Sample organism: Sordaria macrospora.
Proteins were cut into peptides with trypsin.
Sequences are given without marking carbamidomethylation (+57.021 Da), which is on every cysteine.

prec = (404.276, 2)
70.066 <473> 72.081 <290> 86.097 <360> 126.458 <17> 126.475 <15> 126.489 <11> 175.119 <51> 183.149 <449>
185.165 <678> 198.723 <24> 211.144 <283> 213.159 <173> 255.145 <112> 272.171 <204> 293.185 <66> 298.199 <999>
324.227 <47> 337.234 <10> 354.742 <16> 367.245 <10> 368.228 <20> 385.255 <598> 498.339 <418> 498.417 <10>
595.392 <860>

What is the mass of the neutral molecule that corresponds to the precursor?
It comes to 806.537 Da, via (m/z − 1.00728) × 2.

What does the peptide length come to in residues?
Residue count: 7.

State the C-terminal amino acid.
Arginine, i.e. R.

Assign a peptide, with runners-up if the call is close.
VLPIIPR - very high

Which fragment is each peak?
70.07 → imm P
72.08 → imm V
86.10 → imm L/I
175.12 → y1
183.15 → int LP-CO
185.17 → a2
211.14 → int LP
213.16 → b2
255.15 → y2-NH3
272.17 → y2
298.20 → y5^2
324.23 → int LPI
354.74 → y6^2
367.25 → y3-H2O
368.23 → y3-NH3
385.26 → y3
498.34 → y4
595.39 → y5